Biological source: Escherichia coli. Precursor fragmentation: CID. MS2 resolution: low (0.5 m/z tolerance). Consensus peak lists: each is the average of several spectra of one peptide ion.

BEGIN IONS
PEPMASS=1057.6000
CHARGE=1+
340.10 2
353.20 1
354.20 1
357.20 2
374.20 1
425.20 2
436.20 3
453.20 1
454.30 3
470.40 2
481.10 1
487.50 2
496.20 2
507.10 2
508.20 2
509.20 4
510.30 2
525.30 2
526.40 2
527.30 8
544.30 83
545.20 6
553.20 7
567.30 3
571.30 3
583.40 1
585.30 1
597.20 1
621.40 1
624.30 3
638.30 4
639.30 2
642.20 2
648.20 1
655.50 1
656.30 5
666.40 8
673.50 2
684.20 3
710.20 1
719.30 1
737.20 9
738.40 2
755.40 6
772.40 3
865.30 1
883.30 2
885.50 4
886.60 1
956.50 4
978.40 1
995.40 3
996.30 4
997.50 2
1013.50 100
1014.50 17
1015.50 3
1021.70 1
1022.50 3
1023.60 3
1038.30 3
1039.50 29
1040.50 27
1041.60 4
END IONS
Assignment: TAIVEGLAQR
Assignment confidence: 99%
Alternative assignments: none
Mods: none; Elemental formula: C45H80N14O15; Monoisotopic mass: 1056.5928 Da; Matched intensity: 35%; Taxon: Escherichia coli
Marked peaks: 527.30 (y5-NH3), 544.30 (y5), 545.20 (y5 isotope), 666.40 (b7-H2O), 772.40 (y7), 885.50 (y8), 886.60 (y8 isotope), 956.50 (y9), 1039.50 (prec-H2O)